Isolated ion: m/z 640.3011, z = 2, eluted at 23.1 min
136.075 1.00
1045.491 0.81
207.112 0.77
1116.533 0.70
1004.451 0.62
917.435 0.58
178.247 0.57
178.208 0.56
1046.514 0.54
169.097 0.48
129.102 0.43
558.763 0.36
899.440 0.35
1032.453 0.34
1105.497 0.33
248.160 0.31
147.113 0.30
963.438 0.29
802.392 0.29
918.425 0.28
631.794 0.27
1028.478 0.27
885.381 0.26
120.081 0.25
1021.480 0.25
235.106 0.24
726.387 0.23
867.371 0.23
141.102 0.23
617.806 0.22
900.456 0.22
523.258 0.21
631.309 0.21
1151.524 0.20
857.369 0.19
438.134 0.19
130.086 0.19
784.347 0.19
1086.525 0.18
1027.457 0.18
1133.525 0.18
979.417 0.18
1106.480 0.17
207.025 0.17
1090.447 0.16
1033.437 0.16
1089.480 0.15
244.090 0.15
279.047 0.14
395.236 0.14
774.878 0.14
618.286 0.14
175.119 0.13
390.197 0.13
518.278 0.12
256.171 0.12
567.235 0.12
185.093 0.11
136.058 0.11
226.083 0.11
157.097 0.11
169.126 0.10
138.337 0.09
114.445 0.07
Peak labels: [(120.081, "F immonium"), (129.102, "y1-H2O"), (130.086, "y1-NH3"), (136.075, "Y immonium"), (147.113, "y1"), (207.112, "a2"), (235.106, "b2"), (248.160, "y2"), (395.236, "y3"), (523.258, "y9++"), (558.763, "y10++"), (631.794, "precursor-NH3++"), (867.371, "b8-H2O"), (885.381, "b8"), (899.440, "y8-H2O"), (917.435, "y8"), (1004.451, "a9"), (1028.478, "y9-NH3"), (1032.453, "b9"), (1045.491, "y9"), (1116.533, "y10")]
Likeliest peptide: YAQDNGLTFTK, carrying a sodium ion in place of a proton (+21.982 Da) at an undetermined site, very likely
Measured neutral mass: 1278.588 Da

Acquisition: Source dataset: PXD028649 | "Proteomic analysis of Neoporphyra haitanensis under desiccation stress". The sample material stems from Pyropia haitanensis. Conditions of this sample: material: thalli; treatment: desiccation to 5% relative water content. enzyme=trypsin. These are HCD spectra acquired on Orbitrap Fusion Lumos.